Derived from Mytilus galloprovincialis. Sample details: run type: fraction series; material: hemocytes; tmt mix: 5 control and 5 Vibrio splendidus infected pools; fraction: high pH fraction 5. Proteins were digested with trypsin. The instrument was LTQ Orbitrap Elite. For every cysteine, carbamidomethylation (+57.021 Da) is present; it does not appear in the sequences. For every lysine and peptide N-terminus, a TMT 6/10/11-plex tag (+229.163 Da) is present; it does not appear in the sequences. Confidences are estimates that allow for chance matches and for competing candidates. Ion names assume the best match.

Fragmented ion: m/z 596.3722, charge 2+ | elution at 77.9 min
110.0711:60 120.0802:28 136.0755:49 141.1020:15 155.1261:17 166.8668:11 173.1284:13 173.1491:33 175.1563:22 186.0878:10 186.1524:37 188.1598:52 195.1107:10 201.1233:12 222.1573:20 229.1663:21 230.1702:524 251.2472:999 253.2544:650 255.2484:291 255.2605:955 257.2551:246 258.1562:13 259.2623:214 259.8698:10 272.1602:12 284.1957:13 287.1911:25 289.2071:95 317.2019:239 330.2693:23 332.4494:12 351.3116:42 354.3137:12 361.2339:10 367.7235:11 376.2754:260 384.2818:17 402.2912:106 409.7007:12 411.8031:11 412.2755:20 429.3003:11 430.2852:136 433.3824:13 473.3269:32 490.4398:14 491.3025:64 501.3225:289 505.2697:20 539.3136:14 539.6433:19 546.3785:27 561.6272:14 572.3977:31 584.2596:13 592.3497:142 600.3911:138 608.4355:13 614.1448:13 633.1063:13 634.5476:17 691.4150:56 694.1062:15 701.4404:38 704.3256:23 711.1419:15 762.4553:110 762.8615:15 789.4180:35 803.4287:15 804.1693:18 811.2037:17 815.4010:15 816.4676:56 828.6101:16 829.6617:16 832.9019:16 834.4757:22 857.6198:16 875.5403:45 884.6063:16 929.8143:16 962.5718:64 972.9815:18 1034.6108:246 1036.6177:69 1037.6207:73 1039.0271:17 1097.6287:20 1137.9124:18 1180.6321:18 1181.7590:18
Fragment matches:
230.1702	intact tag
501.3225	b(3)
376.2754	y(1)
317.2019	b(1)
592.3497	y(3)
600.3911	b(4)
430.2852	b(2)
762.4553	y(5)
402.2912	a(2)
289.2071	a(1)
491.3025	y(2)
816.4676	b(6)
691.4150	y(4)
875.5403	y(6)
701.4404	b(5)
473.3269	a(3)
572.3977	a(4)
412.2755	b(2)-H2O
284.1957	int(IAV)
272.1602	int(AVT)
Proposed sequence: SIAVTDK (99%)
Mods: only the fixed ones | Elemental formula: C47[13C]8H96N10[15N]2O16 | Calculated mass: 1190.7276 Da | Share of listed intensity explained: 32% | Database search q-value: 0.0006 | Protein: Myosin I (MGAL_10B026150, A0A8B6BZN5) | Protein's organism: Mytilus galloprovincialis